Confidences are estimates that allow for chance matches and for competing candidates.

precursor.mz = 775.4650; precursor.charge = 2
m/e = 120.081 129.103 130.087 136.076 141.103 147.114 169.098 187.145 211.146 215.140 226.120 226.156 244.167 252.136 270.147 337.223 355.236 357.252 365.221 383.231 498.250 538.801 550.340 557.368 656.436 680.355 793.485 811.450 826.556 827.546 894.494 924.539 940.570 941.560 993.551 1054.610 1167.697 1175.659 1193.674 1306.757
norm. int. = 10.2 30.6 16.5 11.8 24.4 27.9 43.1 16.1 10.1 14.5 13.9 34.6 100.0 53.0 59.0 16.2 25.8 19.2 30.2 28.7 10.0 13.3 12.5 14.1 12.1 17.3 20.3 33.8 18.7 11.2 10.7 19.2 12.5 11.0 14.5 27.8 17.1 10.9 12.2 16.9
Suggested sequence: PATIINFHVTVLPK
Confidence: very high, 99%
Modified residues: none
Calculated monoisotopic mass: 1548.9028 Da
Precursor error: +8.2 ppm
Bond coverage: 10 of 13
From protein: Izumo sperm-egg fusion protein 1 (IZUMO1, Q8IYV9)
Position in protein: 242-255
Residues whose order the peaks leave open: P1-A2, F7-H8, T10-V11
Fragment assignments: {"120.081": "imm F", "129.103": "y1-H2O", "130.087": "y1-NH3", "141.103": "a2", "147.114": "y1", "169.098": "b2", "187.145": "int(TI-CO)", "211.146": "int(LP)", "215.140": "int(TI)", "226.156": "y2-H2O", "244.167": "y2", "252.136": "b3-H2O", "270.147": "b3", "355.236": "a4", "357.252": "y3", "365.221": "b4-H2O", "383.231": "b4", "498.250": "int(NFHV)", "538.801": "b10-H2O++", "557.368": "y5", "656.436": "y6", "894.494": "b8", "940.570": "y8", "993.551": "b9", "1054.610": "y9", "1167.697": "y10", "1175.659": "b11-H2O", "1193.674": "b11", "1306.757": "b12"}

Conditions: Species of origin: Homo sapiens. Ion dissociation was performed by HCD.